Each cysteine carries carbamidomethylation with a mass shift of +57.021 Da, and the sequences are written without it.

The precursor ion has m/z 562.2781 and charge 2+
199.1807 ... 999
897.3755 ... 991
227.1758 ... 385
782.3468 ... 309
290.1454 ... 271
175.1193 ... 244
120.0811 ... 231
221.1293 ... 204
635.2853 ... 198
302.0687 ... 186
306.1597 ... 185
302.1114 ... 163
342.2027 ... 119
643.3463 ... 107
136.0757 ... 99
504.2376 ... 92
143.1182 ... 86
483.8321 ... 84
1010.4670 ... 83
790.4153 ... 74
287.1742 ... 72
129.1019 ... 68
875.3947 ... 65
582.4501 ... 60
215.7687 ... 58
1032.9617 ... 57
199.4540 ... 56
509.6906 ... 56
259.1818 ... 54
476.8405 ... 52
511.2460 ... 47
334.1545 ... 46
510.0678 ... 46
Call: IIDFMVDDR
Chance of being right: 99%
Alternatives: nothing close
Mods: none | Monoisotopic mass: 1122.5379 Da | Explained intensity: 67% | Backbone bonds with an ion: 7 of 8 | Organism: Liquorilactobacillus hordei | Measured neutral mass: 1122.542 Da
Annotation:
199.1807 ... 999 (a2)
897.3755 ... 991 (y7)
227.1758 ... 385 (b2)
782.3468 ... 309 (y6)
290.1454 ... 271 (y2)
175.1193 ... 244 (y1)
120.0811 ... 231 (F immonium)
221.1293 ... 204 (?)
635.2853 ... 198 (y5)
302.0687 ... 186 (?)
306.1597 ... 185 (?)
302.1114 ... 163 (?)
342.2027 ... 119 (b3)
643.3463 ... 107 (?)
136.0757 ... 99 (?)
504.2376 ... 92 (y4)
143.1182 ... 86 (?)
483.8321 ... 84 (?)
1010.4670 ... 83 (y8)
790.4153 ... 74 (?)
287.1742 ... 72 (?)
129.1019 ... 68 (?)
875.3947 ... 65 (?)
582.4501 ... 60 (?)
215.7687 ... 58 (?)
1032.9617 ... 57 (?)
199.4540 ... 56 (?)
509.6906 ... 56 (?)
259.1818 ... 54 (?)
476.8405 ... 52 (?)
511.2460 ... 47 (?)
334.1545 ... 46 (?)
510.0678 ... 46 (?)

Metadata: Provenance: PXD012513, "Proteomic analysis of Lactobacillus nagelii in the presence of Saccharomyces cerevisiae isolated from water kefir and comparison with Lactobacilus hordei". Enzymatic digestion was performed using trypsin. The instrument was Q Exactive HF, and the fragmentation method was HCD.